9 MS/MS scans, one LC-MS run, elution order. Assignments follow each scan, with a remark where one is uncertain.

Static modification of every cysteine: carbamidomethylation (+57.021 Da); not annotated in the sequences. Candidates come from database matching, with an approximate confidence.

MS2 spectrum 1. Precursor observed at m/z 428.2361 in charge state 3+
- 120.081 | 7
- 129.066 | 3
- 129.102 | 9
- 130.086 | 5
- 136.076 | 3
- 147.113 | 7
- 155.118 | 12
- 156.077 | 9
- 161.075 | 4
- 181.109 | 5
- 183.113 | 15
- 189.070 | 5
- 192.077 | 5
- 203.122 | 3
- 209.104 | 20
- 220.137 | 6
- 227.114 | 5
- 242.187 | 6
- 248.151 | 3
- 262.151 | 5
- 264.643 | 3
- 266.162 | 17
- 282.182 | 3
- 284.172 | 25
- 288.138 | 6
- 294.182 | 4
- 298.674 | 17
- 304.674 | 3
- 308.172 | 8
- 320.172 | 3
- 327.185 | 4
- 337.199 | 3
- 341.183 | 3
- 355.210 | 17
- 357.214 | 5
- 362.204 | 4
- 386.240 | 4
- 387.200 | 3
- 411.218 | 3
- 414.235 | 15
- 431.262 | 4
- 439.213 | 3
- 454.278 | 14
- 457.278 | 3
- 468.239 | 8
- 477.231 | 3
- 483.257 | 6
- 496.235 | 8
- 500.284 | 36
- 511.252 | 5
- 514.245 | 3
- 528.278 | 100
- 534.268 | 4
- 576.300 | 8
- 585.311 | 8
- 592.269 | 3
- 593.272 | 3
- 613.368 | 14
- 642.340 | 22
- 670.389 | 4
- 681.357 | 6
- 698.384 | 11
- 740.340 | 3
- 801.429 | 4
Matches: no peptide assigned

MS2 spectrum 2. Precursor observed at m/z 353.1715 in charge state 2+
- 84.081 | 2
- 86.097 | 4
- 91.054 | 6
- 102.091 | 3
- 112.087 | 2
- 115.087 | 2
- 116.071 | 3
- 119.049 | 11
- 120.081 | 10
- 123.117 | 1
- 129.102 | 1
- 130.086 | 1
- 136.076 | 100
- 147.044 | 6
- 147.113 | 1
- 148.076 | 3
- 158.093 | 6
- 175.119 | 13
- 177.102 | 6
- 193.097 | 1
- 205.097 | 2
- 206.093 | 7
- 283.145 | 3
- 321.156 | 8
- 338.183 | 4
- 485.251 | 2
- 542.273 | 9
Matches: no confident match

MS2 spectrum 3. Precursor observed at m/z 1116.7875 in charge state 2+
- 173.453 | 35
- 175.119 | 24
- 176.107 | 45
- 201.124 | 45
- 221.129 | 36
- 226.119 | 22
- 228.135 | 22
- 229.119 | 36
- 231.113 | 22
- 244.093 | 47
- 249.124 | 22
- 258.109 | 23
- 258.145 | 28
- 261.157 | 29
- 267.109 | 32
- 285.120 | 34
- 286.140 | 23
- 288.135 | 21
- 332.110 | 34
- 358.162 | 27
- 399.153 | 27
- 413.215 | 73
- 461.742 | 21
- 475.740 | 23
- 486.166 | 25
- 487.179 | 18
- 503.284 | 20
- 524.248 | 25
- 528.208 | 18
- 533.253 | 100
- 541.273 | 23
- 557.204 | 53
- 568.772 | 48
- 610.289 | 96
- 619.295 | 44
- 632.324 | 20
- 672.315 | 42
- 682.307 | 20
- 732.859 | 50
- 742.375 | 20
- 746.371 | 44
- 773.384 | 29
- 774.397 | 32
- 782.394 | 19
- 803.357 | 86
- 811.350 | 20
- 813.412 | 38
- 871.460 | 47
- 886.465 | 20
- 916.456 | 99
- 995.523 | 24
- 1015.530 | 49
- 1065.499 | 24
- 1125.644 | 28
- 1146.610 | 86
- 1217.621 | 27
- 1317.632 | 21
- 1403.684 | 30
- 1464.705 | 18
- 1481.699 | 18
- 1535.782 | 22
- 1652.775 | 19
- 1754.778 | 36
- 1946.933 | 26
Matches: unknown

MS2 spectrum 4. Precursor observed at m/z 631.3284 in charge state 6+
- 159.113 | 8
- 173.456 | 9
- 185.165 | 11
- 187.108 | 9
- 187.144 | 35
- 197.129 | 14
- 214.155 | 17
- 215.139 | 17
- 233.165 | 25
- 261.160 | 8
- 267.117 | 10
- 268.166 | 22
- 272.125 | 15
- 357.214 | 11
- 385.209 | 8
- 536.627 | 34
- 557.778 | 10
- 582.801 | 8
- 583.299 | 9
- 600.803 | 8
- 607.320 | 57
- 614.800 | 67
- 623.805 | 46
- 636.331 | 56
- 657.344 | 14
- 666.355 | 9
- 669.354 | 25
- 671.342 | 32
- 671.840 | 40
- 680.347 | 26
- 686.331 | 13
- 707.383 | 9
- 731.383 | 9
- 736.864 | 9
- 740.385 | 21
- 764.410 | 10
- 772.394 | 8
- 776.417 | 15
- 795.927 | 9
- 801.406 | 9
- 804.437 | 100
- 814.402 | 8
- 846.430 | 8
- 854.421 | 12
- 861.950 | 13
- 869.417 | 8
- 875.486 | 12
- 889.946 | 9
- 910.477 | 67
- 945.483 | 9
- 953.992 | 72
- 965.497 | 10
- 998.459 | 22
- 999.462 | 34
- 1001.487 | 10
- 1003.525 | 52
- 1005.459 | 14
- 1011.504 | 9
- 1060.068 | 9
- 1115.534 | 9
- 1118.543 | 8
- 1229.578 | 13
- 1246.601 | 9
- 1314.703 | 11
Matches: unknown

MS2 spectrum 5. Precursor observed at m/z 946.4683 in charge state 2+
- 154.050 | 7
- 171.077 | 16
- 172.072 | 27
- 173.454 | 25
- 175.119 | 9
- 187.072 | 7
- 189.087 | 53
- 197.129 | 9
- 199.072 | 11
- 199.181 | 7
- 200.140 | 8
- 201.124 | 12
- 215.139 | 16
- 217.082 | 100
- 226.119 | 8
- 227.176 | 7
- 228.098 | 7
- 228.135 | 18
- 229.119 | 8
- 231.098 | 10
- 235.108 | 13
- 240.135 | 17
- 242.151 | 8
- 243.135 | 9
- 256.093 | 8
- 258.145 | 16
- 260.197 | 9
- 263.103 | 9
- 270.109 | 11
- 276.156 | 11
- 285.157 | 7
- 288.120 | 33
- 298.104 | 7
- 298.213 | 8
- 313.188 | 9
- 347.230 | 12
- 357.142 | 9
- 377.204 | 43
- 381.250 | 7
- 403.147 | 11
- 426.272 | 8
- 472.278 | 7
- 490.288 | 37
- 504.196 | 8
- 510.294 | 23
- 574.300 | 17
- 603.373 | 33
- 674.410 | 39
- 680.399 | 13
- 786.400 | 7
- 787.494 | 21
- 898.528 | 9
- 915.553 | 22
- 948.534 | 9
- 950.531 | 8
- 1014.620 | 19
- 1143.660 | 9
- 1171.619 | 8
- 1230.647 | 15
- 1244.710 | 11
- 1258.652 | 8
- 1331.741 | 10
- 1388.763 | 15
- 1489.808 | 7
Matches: not identified
Part of the spectrum fits: GNIDFSSGYGNVGIYSIK, 2+, precursor 945.97. Ions: b2 172.07, y2 260.20, b3 285.16, y3 347.23, y4 510.29, y6 680.40, y9 950.53

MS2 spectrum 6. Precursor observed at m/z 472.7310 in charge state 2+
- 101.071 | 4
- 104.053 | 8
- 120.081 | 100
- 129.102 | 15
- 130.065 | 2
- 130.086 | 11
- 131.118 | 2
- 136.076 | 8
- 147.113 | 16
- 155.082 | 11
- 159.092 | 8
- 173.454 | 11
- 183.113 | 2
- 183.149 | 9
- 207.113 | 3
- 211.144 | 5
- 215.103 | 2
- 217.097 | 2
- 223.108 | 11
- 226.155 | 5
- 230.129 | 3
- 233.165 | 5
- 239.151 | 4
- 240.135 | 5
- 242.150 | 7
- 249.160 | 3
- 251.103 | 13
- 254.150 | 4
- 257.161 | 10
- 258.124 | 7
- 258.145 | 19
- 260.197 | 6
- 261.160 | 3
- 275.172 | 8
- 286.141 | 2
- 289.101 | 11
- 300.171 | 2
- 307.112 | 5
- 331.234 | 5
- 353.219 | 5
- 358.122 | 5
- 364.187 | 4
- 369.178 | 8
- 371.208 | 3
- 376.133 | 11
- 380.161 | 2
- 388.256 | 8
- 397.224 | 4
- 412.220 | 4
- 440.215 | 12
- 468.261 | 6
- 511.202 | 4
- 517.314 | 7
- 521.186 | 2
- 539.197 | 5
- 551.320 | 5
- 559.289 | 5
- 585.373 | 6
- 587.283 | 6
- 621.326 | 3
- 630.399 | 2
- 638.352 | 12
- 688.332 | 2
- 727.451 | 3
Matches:
1. (+42.01)-M(+15.99)FGYLQK (confidence 0.75)
Peak labels: F immonium 120.08, y2-NH3 258.15, y1 147.11, y1-H2O 129.10, b3-H2O 376.13, y1-NH3 130.09, y2-H2O 257.16, Y immonium 136.08, M immonium 104.05, y2 275.17, y3 388.26, int. LQ 242.15, b4-H2O 539.20, y4 551.32, Q immonium 101.07

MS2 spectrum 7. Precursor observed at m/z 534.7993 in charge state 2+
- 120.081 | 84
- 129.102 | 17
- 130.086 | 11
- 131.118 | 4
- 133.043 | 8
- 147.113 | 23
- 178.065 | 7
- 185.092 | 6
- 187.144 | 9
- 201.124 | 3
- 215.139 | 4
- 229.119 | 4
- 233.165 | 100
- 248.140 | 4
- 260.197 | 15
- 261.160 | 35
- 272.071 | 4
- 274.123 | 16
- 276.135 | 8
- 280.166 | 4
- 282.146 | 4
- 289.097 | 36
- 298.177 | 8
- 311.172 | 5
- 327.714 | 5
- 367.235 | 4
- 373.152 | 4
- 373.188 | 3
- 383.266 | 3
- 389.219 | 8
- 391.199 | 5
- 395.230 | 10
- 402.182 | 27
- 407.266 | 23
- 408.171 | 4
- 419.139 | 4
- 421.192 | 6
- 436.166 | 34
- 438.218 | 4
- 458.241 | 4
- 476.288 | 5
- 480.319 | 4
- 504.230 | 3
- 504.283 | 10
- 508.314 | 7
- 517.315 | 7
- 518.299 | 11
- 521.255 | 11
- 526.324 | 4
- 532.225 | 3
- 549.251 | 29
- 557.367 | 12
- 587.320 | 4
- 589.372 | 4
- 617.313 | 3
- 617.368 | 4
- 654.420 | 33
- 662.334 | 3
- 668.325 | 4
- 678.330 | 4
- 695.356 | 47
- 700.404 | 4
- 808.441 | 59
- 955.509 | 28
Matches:
1. IFLCQFLK (confidence 0.90)
Peak labels: a2 233.17, F immonium 120.08, y6 808.44, y5 695.36, int. CQ 289.10, b2 261.16, int. CQF 436.17, int. FLCQ 549.25, y7 955.51, int. LCQ 402.18, y3 407.27, y1 147.11, y1-H2O 129.10, int. LC 274.12, y2 260.20, y1-NH3 130.09, y4-NH3 518.30, int. QF 276.14, int. QFL 389.22, C(cam) immonium 133.04, y4-H2O 517.32, int. FLC 421.19, int. QF-CO 248.14, y5-NH3 678.33, b5 662.33
Probable second peptide in the scan: KFDIITLDPPSLIK, 3+, precursor 533.98. Ions: b3 391.20, b4 504.28, y5 557.37, b5 617.37, y6 654.42

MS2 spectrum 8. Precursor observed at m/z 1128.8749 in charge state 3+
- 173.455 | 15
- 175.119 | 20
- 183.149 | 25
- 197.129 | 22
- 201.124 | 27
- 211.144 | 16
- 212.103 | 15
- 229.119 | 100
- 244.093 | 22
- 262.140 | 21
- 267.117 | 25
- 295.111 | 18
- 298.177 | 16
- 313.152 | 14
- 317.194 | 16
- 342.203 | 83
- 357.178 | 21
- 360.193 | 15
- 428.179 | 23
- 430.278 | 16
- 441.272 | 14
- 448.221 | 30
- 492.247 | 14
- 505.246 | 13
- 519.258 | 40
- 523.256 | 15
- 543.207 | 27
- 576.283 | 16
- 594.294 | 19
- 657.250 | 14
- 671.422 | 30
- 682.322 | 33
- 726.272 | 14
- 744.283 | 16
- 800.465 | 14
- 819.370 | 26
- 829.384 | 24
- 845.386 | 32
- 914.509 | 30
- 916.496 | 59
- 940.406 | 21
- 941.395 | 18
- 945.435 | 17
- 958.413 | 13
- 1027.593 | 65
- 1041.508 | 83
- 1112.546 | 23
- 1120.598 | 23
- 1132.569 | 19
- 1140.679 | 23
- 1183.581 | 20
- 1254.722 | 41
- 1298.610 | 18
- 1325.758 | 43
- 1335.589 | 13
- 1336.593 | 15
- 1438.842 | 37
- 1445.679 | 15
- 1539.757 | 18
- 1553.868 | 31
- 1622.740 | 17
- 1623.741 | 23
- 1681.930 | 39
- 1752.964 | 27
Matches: no confident match

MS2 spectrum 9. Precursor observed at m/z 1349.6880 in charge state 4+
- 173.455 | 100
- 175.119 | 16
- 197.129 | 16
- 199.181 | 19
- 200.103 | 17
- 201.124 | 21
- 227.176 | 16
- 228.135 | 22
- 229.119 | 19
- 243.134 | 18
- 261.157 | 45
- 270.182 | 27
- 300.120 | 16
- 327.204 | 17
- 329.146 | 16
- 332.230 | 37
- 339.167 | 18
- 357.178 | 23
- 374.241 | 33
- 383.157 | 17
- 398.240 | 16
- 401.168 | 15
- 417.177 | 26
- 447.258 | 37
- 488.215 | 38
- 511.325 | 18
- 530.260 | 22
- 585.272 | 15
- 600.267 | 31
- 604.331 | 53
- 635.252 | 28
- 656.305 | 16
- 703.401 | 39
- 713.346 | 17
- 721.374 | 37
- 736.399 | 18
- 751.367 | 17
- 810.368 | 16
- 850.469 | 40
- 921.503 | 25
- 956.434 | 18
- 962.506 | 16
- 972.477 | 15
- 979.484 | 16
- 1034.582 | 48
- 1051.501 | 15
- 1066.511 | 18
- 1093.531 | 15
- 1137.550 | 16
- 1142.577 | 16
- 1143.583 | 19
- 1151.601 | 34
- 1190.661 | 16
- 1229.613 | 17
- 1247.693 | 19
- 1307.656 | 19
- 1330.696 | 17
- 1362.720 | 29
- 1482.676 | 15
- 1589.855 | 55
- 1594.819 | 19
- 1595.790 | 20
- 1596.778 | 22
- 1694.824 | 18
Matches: unassigned

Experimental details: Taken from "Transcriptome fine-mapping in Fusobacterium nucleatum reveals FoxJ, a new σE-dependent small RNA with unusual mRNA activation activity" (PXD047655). Organism(s): Fusobacterium nucleatum subsp. nucleatum ATCC 23726. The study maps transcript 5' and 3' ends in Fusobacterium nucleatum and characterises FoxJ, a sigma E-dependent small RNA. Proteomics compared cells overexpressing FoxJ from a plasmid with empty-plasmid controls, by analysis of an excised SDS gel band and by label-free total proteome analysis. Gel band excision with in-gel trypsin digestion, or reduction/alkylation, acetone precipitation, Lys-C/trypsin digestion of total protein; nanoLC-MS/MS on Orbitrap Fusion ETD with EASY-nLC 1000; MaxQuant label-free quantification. Conditions of this sample: strain: ATCC 23726; material: cells; genome: NZ_CP028109.1. Digestion enzyme: trypsin. Acquisition: HCD on Orbitrap Fusion.